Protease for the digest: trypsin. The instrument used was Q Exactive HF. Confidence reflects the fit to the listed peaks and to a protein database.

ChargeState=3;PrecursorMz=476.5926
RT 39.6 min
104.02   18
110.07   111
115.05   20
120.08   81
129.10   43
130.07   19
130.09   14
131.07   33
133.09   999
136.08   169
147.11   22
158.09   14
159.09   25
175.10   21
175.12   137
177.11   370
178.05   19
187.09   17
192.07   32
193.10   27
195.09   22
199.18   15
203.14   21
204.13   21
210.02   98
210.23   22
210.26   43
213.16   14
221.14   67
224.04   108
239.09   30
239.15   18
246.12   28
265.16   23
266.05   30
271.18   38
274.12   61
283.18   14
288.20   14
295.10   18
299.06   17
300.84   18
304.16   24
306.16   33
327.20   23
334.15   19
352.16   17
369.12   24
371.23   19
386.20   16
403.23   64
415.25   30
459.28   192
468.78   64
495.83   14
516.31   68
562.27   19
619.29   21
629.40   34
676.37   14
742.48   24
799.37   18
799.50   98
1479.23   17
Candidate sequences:
1. GGYDVHGLILVER (0.99)
PTMs: none; Calculated mass: 1426.7569 Da; Mass error: -0.6 ppm; Intensity explained: 23%; Backbone bonds with an ion: 9 of 12; Observed mass: 1426.756 Da; Residues the ladder does not order: Y3-V5
Ion assignments:
  110.07 immonium H
  115.05 b2
  136.08 immonium Y
  158.09 y1-NH3
  175.12 y1
  304.16 y2
  352.16 internal-DVH
  403.23 y3
  468.78 y8^2
  516.31 y4
  629.40 y5
  742.48 y6
  799.37 b8
  799.50 y7